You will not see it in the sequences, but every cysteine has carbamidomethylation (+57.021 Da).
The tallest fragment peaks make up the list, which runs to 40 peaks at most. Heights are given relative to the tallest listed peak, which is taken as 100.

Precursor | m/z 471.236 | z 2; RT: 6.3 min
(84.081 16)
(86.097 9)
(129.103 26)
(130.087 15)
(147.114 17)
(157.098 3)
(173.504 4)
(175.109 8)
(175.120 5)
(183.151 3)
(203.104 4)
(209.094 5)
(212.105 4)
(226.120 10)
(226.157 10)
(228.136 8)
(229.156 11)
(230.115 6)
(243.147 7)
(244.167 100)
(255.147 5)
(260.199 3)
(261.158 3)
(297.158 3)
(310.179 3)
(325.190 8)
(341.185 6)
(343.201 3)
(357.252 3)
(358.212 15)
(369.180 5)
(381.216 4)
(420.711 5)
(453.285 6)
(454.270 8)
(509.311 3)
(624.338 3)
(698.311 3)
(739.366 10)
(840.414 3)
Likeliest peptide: TTDDKYAK 99%
Modifications: none | Elemental formula: C40H64N10O16 | Monoisotopic mass: 940.4502 Da | Share of listed intensity explained: 30% | Bond coverage: 6 of 7 | Cleavage: one end was not made by the enzyme
Ions assigned: 147.114 y1 | 381.216 y3 | 509.311 y4 | 624.338 y5 | 739.366 y6 | 840.414 y7 | 420.711 y7++ | 203.104 b2 | 129.103 y1-H2O | 130.087 y1-NH3 | 175.109 a2 | 84.081 imm K-NH3

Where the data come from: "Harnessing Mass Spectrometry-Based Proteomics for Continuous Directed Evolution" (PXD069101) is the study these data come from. Organism(s): Saccharomyces cerevisiae. Recorded for this sample: method: nano C18 LC, Orbitrap Fusion DDA, label-free. The proteins had been digested by trypsin. Spectra were acquired by HCD fragmentation.